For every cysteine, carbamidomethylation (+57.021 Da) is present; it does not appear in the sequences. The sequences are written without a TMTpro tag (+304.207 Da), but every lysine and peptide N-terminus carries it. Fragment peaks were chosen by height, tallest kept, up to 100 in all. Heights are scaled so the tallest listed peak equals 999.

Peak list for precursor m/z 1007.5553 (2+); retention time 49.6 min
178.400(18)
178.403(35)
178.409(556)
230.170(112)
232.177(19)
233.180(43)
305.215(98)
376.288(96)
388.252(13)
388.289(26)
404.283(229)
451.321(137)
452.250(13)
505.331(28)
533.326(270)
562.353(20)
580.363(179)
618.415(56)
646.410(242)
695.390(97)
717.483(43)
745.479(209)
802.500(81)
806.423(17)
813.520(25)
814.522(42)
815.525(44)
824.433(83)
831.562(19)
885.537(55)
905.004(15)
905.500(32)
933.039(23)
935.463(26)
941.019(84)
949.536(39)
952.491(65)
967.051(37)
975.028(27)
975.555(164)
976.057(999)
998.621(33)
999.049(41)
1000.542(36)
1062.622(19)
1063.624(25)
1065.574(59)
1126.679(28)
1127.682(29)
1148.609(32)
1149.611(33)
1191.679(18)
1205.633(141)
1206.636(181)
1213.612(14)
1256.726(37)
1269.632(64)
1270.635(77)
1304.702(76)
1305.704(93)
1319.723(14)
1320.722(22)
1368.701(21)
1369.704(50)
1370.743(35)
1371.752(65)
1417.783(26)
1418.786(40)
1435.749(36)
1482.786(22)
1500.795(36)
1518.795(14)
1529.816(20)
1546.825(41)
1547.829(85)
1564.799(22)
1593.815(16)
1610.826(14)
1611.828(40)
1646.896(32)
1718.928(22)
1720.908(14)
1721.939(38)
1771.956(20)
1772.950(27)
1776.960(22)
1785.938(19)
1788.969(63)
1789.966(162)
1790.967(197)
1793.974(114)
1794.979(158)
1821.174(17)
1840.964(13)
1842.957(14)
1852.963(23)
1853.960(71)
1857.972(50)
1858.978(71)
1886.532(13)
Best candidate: VEIVGM(+15.99)LQEDEK - 99%
Formula: C75[13C]14H150N16[15N]4O29S
Calculated mass: 2013.0949 Da
Precursor error: +0.5 ppm
Share of listed intensity explained: 47%
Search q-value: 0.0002
Explained peaks: {"451.321": "y1", "580.363": "y2", "695.390": "y3", "824.433": "y4", "952.491": "y5", "1065.574": "y6", "1269.632": "y8", "1368.701": "y9", "1610.826": "y11", "404.283": "b1", "533.326": "b2", "646.410": "b3", "745.479": "b4", "802.500": "b5", "949.536": "b6", "1062.622": "b7", "1319.723": "b9", "562.353": "y2-H2O", "806.423": "y4-H2O", "935.463": "y5-NH3", "1148.609": "y7-CH4SO", "1205.633": "y8-CH4SO", "1304.702": "y9-CH4SO", "1417.783": "y10-CH4SO", "1546.825": "y11-CH4SO", "1593.815": "y11-NH3", "885.537": "b6-CH4SO", "998.621": "b7-CH4SO", "1126.679": "b8-CH4SO", "1370.743": "b10-CH4SO", "376.288": "a1", "505.331": "a2", "618.415": "a3", "717.483": "a4", "975.555": "p-CH4SO^2", "999.049": "p-NH3^2", "305.215": "cleaved tag", "1063.624": "b7 isotope", "1127.682": "b8-CH4SO isotope", "1149.611": "y7-CH4SO isotope", "1206.636": "y8-CH4SO isotope", "1270.635": "y8 isotope", "1305.704": "y9-CH4SO isotope", "1320.722": "b9 isotope", "1418.786": "y10-CH4SO isotope"}

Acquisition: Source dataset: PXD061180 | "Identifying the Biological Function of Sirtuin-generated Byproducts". The sample under study is from Homo sapiens. The proteins underwent trypsin digestion. How were the spectra acquired? On Orbitrap Fusion Lumos, using HCD.